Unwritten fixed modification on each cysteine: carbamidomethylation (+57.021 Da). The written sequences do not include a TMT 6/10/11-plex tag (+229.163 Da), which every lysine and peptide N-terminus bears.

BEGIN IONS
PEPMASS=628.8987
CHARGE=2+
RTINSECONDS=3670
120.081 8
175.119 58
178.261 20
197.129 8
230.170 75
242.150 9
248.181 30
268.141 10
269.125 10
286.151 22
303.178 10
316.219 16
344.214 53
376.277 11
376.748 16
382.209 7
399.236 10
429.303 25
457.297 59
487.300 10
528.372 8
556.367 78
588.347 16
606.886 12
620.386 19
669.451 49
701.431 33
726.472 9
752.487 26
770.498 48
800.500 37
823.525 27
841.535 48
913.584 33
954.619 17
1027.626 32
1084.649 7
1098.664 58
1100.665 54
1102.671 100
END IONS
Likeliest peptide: NLVLTALQR, confident
Calculated mass: 1255.7815 Da; Mass error: +1.1 ppm; Backbone bonds with an ion: 8 of 8
What each peak is: y1 at 175.12, y2 at 303.18, y4 at 487.30, y5 at 588.35, y6 at 701.43, y7 at 800.50, y8 at 913.58, b1 at 344.21, b2 at 457.30, b3 at 556.37, b4 at 669.45, b5 at 770.50, b6 at 841.54, b7 at 954.62, y2-NH3 at 286.15, y3-NH3 at 399.24, b5-H2O at 752.49, b6-H2O at 823.53, a1 at 316.22, a2 at 429.30, a3 at 528.37, p-NH3++ at 620.39, int(LQ) at 242.15, whole tag at 230.17

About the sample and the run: The sample derives from Cricetulus griseus. The study compares the proteomes of antibody-producing Chinese hamster lung (CHL-YN) cells, antibody-producing CHO-K1 cells and Chinese hamster lung tissue. The aim is to find which features of the fast-growing CHL-YN host come from the tissue and which are unique to the cell line. Biological triplicates of each group were TMT10plex-labelled, pooled and fractionated into 24 fractions, so each run holds all groups. The sample: tmt channels: CHO-K1-IgG cells, CHL-YN-IgG cells, lung tissue (triplicates); fraction: 24. The protease used was trypsin. Data were collected with HCD fragmentation on Orbitrap Fusion Lumos.